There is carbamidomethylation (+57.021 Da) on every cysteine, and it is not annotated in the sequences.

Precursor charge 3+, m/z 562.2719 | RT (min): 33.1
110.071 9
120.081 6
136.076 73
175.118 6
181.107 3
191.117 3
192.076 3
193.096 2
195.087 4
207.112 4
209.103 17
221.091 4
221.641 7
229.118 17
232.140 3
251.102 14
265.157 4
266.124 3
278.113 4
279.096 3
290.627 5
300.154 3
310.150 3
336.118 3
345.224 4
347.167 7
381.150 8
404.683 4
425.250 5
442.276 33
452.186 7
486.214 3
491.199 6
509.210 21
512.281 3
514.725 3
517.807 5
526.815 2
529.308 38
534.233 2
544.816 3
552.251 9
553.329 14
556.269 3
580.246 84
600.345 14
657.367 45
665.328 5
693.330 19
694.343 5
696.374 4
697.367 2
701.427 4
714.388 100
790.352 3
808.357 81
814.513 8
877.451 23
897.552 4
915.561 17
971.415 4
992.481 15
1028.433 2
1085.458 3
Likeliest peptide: HGADAGALDYGGASPLGR [confident, 99%]
Modified residues: none
Monoisotopic mass: 1683.7965 Da
Explained intensity: 87%
Bonds covered: 16 of 17
Measured neutral mass: 1683.794 Da
Order not fixed by the main ion series: H1-G2
Fragment annotation: 175.118 (y1); 232.140 (y2); 345.224 (y3); 442.276 (y4); 221.641 (y4^2); 529.308 (y5); 265.157 (y5^2); 600.345 (y6); 657.367 (y7); 714.388 (y8); 877.451 (y9); 992.481 (y10); 195.087 (b2); 266.124 (b3); 381.150 (b4); 452.186 (b5); 509.210 (b6); 580.246 (b7); 290.627 (b7^2); 693.330 (b8); 347.167 (b8^2); 808.357 (b9); 404.683 (b9^2); 971.415 (b10); 486.214 (b10^2); 1028.433 (b11); 514.725 (b11^2); 1085.458 (b12); 425.250 (y4-NH3); 512.281 (y5-NH3); 696.374 (y8-H2O); 697.367 (y8-NH3); 491.199 (b6-H2O); 790.352 (b9-H2O); 534.233 (b12-H2O^2); 552.251 (a7); 556.269 (p-H2O^3); 193.096 (int(YG-CO)); 221.091 (int(YG)); 229.118 (int(LD)); 251.102 (int(DY-CO)); 278.113 (int(YGG)); 279.096 (int(DY)); 300.154 (int(ALD)); 336.118 (int(DYG)); 110.071 (immonium H); 136.076 (immonium Y)

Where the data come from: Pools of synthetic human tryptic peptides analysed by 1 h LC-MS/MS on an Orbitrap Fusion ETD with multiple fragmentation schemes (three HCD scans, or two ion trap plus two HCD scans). Conditions of this sample: run type: standard. Ion dissociation was performed by HCD. Material: synthetic peptides.